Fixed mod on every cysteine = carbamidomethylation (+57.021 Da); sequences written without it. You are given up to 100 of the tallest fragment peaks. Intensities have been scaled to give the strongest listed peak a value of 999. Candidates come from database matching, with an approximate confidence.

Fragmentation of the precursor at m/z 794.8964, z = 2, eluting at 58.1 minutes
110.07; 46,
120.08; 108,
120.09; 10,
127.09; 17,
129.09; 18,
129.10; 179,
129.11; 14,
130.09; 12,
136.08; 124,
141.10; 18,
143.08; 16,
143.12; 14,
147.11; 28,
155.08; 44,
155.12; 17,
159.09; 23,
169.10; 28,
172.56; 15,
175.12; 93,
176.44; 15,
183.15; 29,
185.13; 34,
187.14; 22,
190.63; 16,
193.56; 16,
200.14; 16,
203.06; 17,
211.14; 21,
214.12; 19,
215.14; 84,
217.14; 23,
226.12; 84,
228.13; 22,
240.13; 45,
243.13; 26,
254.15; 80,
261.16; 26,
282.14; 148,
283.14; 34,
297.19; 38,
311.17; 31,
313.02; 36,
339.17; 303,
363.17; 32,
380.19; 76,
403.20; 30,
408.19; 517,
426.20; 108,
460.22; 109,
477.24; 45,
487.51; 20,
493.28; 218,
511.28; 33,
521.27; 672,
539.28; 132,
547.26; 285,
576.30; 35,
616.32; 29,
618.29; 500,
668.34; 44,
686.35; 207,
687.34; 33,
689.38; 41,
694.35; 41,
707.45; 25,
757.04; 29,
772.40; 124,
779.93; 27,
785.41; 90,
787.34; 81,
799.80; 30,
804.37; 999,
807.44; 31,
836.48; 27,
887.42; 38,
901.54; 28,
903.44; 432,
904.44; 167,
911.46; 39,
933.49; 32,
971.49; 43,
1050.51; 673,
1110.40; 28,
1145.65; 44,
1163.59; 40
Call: (pyro)-QGLGSIFVWASGNGGR
Confidence: 99%
Error: -0.7 ppm
Matched intensity: 70%
Bond coverage: 11 of 15
From protein: Proprotein convertase subtilisin/kexin type 6 (PCSK6, P29122)
Residues: 335-350
Order not fixed by the main ion series: Q1-L3, N13-G15
Fragment ions: 804.37 is y8+; 1050.51 is y10+; 521.27 is b6-H2O+; 408.19 is b5-H2O+; 618.29 is y7+; 903.44 is y9+; 339.17 is b4+; 547.26 is y6+; 686.35 is b7+; 282.14 is b3+; 539.28 is b6+; 460.22 is y5+; 426.20 is b5+; 120.08 is Imm-F; 175.12 is y1+; 785.41 is b8+; 787.34 is y8-NH3+; 254.15 is a3+; 668.34 is b7-H2O+; 971.49 is b9+; 1163.59 is y11+; 311.17 is a4+; 403.20 is y4+; 261.16 is int. IF; 159.09 is Imm-W; 228.13 is int. GLG

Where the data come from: The specimen is from Homo sapiens. For digestion, trypsin was used. Precursor fragmentation: HCD.